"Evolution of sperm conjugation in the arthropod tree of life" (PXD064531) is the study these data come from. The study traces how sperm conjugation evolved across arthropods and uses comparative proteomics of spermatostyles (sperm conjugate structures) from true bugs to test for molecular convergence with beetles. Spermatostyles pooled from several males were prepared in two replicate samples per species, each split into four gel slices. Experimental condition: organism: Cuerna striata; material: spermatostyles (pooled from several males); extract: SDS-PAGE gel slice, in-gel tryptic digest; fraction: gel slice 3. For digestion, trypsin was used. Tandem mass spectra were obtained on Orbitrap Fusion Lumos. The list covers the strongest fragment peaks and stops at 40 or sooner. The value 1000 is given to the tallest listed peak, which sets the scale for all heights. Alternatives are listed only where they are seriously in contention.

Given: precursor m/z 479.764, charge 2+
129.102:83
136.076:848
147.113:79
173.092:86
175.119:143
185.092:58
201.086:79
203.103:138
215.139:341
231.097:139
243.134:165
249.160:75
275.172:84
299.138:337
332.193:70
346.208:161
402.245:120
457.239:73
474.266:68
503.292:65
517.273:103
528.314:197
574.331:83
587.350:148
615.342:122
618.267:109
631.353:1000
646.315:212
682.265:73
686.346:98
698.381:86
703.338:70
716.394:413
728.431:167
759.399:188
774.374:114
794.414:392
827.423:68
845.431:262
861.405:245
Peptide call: LEELQAGAK [near certain]
Modified residues: none
Molecular formula: C41H71N11O15
Theoretical neutral mass: 957.5131 Da
Cleavages seen: 7 of 8
Neutral mass: 957.513 Da
Annotated peaks: [(147.11, "y1"), (275.17, "y3"), (346.21, "y4"), (474.27, "y5"), (587.35, "y6"), (716.39, "y7"), (845.43, "y8"), (243.13, "b2"), (129.10, "y1-H2O"), (457.24, "y5-NH3"), (698.38, "y7-H2O"), (827.42, "y8-H2O"), (215.14, "a2")]
Another precursor seems to contribute: YYGAQTVR, 2+, precursor 479.24. Ions: y1 175.12, y4 503.29, y5 574.33, y6 631.35, y7 794.41